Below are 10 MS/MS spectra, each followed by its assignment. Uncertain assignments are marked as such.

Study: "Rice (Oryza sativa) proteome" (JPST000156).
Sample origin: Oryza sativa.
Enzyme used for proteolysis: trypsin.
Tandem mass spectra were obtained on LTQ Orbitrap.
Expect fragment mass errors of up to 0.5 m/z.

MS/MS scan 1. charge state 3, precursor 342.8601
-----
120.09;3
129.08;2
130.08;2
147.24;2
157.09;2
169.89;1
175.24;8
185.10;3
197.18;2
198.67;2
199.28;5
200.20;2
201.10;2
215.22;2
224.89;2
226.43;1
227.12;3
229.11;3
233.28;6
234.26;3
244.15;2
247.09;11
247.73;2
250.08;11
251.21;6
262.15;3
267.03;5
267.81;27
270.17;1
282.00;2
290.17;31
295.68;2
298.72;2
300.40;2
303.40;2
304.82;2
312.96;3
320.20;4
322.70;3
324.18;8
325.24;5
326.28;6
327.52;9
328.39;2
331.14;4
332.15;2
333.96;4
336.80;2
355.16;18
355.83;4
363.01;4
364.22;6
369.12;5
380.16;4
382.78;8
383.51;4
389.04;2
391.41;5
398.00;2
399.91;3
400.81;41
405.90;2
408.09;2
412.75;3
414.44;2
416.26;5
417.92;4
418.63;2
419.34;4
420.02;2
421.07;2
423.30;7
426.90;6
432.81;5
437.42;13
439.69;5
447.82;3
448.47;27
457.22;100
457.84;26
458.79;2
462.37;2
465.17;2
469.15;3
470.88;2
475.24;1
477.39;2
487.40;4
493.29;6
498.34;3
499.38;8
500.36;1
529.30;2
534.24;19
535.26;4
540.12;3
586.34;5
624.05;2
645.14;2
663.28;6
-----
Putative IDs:
* LLHEPFDR 98%
Chemical formula: C47H71N13O13; Intensity explained: 48%; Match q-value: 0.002; Measured neutral mass: 1025.558 Da
Peak labels:
* 120.09 = immonium F
* 227.12 = b2
* 247.09 = b4++
* 267.81 = y4++ or y6+++
* 290.17 = y2
* 364.22 = b3
* 400.81 = y6++
* 437.42 = y3
* 448.47 = y7-H2O++
* 457.22 = y7++
* 493.29 = b4
* 534.24 = y4
* 535.26 = y4 isotope
* 663.28 = y5

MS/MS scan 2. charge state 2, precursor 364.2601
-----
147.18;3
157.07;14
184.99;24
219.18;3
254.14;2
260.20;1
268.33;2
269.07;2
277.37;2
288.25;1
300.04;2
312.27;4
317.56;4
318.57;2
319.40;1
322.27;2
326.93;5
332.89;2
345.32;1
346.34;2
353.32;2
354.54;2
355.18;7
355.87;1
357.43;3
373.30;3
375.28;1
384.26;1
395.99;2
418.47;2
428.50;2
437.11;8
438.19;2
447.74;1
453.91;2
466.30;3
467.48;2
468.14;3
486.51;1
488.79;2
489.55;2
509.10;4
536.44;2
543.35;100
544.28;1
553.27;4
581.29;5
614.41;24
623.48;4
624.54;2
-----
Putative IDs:
* LAGIILK 60%
* LAGLILK 30%
The I/L forms fit the peaks equally well.
Measured neutral mass: 726.506 Da
Peak labels (first sequence):
* 147.18 = y1
* 157.07 = a2
* 184.99 = b2
* 373.30 = y3
* 468.14 = b5
* 543.35 = y5
* 544.28 = y5 isotope
* 581.29 = b6
* 614.41 = y6

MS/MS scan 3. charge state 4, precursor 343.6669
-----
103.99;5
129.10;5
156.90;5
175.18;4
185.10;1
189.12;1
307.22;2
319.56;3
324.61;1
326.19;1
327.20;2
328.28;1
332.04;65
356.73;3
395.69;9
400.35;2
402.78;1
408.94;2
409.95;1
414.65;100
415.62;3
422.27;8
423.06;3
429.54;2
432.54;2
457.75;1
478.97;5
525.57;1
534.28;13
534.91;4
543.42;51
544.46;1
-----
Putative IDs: unidentified
Measured neutral mass: 1370.638 Da

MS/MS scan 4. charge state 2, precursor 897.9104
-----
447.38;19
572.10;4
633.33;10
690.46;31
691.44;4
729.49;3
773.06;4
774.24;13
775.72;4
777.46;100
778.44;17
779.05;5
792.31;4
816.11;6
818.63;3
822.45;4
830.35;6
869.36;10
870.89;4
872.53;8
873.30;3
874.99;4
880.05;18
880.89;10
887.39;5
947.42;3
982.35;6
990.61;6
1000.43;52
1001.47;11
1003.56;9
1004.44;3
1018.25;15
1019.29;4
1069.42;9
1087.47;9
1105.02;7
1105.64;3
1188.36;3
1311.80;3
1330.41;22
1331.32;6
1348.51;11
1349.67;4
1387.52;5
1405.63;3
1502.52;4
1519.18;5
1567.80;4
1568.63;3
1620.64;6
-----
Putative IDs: not identified
Measured neutral mass: 1793.806 Da

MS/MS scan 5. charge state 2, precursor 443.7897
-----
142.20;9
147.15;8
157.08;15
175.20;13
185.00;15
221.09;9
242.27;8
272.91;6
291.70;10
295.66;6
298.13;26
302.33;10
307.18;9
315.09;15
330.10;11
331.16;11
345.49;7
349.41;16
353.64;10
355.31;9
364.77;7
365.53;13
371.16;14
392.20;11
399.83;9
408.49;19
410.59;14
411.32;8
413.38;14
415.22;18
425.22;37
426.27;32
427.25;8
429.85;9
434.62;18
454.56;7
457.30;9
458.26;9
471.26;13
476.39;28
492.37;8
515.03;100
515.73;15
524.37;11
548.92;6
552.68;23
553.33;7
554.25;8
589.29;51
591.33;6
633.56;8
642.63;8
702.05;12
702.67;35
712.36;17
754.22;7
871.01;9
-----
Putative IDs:
* ALILSTLR 75%
Measured neutral mass: 885.565 Da
Peak labels:
* 157.08 = a2 or y1-H2O
* 175.20 = y1
* 185.00 = b2
* 298.13 = b3
* 371.16 = y3-H2O
* 408.49 = y7++
* 411.32 = b4
* 434.62 = parent-H2O++
* 476.39 = y4
* 589.29 = y5
* 702.67 = y6
* 712.36 = b7

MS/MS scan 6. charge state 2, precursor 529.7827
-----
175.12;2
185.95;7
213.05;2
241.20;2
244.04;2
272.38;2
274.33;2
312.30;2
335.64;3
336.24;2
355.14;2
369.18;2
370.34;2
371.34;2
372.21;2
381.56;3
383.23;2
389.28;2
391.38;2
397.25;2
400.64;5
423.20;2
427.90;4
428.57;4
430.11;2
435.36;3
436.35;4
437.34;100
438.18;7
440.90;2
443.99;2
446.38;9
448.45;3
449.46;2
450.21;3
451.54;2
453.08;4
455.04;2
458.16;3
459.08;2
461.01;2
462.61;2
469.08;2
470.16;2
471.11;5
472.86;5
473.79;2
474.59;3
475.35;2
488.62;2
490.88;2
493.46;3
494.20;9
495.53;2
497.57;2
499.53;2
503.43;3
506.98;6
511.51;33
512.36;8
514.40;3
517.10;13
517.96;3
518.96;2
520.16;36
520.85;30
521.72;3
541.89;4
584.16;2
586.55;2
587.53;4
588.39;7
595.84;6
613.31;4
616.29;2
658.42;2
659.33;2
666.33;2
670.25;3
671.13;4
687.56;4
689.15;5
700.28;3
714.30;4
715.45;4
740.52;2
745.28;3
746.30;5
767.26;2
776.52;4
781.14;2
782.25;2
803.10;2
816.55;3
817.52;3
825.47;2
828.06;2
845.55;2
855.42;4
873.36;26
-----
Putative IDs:
* ANPSTAAGTLR 99%
Chemical formula: C43H75N15O16; Intensity explained: 42%; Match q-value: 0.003; Measured neutral mass: 1057.551 Da
Peak labels:
* 185.95 = b2
* 389.28 = y3
* 437.34 = y9++
* 446.38 = y4
* 453.08 = b5-H2O
* 471.11 = b5
* 494.20 = y10++
* 517.10 = y5
* 517.96 = y5 isotope
* 520.85 = parent-H2O++
* 613.31 = b7
* 670.25 = b8
* 855.42 = y9-H2O
* 873.36 = y9

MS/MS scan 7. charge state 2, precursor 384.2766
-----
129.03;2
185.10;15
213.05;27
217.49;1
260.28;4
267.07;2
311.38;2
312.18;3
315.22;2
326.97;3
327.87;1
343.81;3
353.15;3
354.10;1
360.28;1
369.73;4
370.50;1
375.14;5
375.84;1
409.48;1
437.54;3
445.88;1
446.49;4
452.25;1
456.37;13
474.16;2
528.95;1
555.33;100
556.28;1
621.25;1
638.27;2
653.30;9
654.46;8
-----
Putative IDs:
* LVVPVLK 90%
Chemical formula: C38H70N8O8; Intensity explained: 71%; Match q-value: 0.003; Measured neutral mass: 766.539 Da
Peak labels:
* 185.10 = a2
* 213.05 = b2
* 260.28 = y2
* 312.18 = b3
* 456.37 = y4
* 555.33 = y5
* 556.28 = y5 isotope

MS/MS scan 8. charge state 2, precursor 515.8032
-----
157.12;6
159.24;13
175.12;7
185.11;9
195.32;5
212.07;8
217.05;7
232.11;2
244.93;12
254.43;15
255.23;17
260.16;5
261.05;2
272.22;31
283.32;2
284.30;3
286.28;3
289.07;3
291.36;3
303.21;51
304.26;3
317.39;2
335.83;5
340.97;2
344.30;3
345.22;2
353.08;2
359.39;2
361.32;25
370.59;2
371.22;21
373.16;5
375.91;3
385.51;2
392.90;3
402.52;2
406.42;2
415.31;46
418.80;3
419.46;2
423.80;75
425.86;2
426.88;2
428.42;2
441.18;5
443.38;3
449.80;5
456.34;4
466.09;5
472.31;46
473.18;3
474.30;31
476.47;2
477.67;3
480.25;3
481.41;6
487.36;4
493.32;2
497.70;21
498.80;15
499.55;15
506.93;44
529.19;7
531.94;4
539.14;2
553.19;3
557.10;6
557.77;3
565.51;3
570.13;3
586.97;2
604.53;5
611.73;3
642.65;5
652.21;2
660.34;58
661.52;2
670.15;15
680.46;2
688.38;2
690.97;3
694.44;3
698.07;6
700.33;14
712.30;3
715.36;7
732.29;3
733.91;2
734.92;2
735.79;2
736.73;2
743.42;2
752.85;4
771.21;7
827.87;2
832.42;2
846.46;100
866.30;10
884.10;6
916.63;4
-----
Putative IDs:
* SPWWLTIK 95%
Chemical formula: C52H75N11O11; Intensity explained: 47%; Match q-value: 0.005; Measured neutral mass: 1029.592 Da
Peak labels:
* 157.12 = a2
* 159.24 = immonium W
* 185.11 = b2
* 260.16 = y2
* 353.08 = b3-H2O
* 361.32 = y3
* 371.22 = b3
* 423.80 = y6++
* 456.34 = y4-H2O
* 472.31 = y7++
* 474.30 = y4
* 506.93 = parent-H2O++
* 652.21 = b5-H2O
* 660.34 = y5
* 661.52 = y5 isotope
* 846.46 = y6

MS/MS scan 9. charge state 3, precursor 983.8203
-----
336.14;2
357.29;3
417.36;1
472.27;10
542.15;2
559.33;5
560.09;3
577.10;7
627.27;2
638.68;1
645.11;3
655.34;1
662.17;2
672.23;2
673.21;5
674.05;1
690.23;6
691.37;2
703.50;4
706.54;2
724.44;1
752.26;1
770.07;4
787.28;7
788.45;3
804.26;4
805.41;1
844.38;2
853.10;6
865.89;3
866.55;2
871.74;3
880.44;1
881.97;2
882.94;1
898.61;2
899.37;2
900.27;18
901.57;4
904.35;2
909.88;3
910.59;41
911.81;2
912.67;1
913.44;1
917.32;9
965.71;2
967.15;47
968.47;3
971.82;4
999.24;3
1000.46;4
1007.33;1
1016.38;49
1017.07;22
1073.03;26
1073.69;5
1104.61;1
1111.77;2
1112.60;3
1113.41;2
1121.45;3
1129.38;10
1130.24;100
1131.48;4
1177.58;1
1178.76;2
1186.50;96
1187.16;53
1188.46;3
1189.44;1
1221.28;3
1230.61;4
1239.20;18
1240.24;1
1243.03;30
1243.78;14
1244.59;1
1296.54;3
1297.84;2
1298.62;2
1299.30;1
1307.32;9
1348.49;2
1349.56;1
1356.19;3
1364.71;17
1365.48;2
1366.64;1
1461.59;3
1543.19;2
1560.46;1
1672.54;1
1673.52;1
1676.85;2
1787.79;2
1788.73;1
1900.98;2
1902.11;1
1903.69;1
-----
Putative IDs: unassigned
Measured neutral mass: 2948.439 Da

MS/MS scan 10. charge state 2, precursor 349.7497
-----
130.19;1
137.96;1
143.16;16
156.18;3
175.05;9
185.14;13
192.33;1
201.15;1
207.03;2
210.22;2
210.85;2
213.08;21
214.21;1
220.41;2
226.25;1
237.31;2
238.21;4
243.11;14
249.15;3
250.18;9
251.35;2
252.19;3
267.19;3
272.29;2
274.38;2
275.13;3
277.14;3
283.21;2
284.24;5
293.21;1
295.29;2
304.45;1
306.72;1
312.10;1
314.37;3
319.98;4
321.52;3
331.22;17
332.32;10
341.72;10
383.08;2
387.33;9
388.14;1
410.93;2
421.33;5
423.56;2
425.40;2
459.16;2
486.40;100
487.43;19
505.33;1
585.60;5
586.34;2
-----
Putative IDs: unidentified
Measured neutral mass: 697.485 Da